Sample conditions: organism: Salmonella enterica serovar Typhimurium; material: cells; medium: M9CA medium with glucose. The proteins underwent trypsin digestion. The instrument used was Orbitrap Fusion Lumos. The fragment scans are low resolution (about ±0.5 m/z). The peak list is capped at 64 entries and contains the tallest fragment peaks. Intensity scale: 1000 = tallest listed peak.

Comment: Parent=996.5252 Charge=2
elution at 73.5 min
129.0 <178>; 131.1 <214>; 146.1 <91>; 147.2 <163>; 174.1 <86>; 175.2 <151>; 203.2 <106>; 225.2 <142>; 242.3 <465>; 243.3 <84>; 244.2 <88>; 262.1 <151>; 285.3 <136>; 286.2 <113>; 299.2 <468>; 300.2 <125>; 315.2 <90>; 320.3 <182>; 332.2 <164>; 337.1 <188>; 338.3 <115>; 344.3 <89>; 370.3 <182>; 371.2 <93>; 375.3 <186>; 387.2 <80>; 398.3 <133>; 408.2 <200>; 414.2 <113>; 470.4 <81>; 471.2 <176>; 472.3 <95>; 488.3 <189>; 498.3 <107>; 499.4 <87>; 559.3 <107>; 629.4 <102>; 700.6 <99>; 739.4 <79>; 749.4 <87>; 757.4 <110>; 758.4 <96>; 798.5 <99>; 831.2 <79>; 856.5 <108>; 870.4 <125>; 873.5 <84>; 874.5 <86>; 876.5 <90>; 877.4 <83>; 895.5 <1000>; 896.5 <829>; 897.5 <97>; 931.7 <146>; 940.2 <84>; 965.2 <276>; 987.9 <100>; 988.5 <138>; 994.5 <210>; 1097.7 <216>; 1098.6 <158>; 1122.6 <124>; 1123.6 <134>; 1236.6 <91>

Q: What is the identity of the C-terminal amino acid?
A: Lysine, K.

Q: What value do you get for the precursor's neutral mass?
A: 1991.036 Da, i.e. (m/z − 1.00728) × 2.

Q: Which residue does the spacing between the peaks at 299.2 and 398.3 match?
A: The step is 99.1; valine (V) has residue mass 99.1 and matches it.

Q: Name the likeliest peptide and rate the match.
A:
1. IQGVETELKVPFNEAW[Trp->Kynurenin]K, 90%

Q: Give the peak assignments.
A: y7 (895.5) | b3 (299.2) | b2 (242.3) | b10 (1097.7) | y8 (994.5) | y3 (408.2) | y2 (337.1) | a4 (370.3) | y2-NH3 (320.3) | y1 (147.2) | b10 13C (1098.6) | b2-NH3 (225.2) | b4 (398.3) | b8 (870.4) | y9 (1122.6) | b7 (757.4) | prec-H2O^2 (987.9) | y6 (798.5) | y16^2 (940.2) | b7-H2O (739.4)

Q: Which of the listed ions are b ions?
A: b2, b3, b4, b7, b8 and b10.